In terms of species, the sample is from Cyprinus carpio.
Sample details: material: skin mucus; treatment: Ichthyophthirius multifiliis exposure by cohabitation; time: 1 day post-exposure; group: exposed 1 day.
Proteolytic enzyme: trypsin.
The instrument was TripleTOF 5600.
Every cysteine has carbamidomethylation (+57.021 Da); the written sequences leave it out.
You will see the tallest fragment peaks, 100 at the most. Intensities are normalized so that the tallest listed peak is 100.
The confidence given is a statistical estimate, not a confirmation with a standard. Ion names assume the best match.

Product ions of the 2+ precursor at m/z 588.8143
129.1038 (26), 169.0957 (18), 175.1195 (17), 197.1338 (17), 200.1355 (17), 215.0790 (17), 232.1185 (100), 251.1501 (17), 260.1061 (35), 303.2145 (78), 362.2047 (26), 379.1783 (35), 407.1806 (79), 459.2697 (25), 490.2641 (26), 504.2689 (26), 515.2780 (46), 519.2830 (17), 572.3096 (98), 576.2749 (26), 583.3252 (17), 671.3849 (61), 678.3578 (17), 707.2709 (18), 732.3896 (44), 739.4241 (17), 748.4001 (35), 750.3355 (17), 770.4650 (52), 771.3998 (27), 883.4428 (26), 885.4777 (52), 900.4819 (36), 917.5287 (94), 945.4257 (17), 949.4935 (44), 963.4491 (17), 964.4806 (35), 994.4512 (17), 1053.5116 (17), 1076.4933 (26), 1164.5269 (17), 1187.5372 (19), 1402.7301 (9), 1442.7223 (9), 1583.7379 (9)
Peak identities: y1 175.1195; y2 303.2145; y5 572.3096; y6 671.3849; y7 770.4650; y8 917.5287; y8^2 459.2697; b2 260.1061; b3 407.1806; y8-17 900.4819; a3 379.1783
Shortlist:
1. CVFVVGPDKR [0.99]
Modified residues: only the fixed ones; Chemical formula: C52H85N15O14S; Monoisotopic mass: 1175.6121 Da; Precursor error: +1.6 ppm; Explained intensity: 41%; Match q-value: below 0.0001